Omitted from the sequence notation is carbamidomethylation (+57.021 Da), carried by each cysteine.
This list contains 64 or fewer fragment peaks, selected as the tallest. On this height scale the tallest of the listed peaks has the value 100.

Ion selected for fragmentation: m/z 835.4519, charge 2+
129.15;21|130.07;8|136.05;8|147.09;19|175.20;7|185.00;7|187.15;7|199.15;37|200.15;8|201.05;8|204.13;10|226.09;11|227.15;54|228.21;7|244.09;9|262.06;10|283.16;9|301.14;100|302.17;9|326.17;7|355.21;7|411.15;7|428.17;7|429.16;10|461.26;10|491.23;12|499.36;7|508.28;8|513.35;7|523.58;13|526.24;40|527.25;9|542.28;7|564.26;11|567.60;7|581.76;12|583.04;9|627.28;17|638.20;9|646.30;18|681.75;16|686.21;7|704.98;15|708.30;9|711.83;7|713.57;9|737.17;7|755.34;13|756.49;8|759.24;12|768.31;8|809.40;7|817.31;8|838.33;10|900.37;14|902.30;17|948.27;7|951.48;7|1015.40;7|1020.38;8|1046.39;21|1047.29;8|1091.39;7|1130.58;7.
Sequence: ILLSNNLM[Oxidation]QTPQPGK
Conf.: very high
Theoretical neutral mass: 1668.8869 Da
Precursor error: +1.4 ppm
Cleavages seen: 10 of 14
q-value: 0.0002
Organism: Drosophila melanogaster
Observed mass: 1668.889 Da
Order taken from the database: L3-N6
Matched peaks: y1 147.09; y2 204.13; y3 301.14; y4 429.16; y5 526.24; y6 627.28; y7 755.34; y8 902.30; y9 1015.40; b2 227.15; b7 768.31; y1-H2O 129.15; y2-NH3 187.15; y3-H2O 283.16; y4-H2O 411.15; b6-NH3 638.20; a2 199.15; a5 513.35; y5-H2O or y9(2+) 508.28; y5 13C 527.25; y7 13C 756.49

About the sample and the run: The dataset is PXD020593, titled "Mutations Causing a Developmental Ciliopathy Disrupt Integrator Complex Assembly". Species in the dataset: Drosophila melanogaster and Homo sapiens. The sample: strain: S2. Cleaved with trypsin. Instrument used: Orbitrap Fusion. Expect fragment mass errors of up to 0.5 m/z.